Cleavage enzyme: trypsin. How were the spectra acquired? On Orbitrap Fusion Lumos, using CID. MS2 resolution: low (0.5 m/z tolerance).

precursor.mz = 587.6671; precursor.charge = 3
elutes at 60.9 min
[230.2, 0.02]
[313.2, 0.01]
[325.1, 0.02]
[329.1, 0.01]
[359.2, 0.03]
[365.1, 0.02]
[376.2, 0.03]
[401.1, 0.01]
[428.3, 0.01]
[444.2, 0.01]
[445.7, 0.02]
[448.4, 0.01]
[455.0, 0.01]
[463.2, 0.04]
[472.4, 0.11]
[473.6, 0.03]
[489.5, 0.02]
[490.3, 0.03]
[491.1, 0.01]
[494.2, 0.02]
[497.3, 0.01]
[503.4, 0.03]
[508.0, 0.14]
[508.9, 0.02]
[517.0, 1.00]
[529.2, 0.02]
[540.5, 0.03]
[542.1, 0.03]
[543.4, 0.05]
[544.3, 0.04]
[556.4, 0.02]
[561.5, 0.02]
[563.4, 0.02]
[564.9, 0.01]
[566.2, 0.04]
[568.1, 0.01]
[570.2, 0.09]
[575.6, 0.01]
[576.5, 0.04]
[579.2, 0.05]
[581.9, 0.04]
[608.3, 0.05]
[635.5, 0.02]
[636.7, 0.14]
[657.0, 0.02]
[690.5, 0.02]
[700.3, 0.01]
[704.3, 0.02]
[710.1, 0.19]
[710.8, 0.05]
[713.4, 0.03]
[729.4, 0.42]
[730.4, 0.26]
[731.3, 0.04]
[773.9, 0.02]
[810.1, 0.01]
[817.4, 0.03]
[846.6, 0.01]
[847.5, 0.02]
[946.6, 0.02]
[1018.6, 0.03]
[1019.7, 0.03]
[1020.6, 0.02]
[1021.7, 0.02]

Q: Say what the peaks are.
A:
ion	m/z
b4-H2O	325.1
b5-H2O	472.4
b5-H2O iso1	473.6
b5	490.3
b9-H2O^2	508.0
b9^2	517.0
y9-H2O^2	570.2
parent-H2O^3	581.9
y11^2	636.7
y12^2	710.1
y7	729.4

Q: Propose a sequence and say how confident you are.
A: AASIFGGAK[+229.1629]PVDTAAR, very strong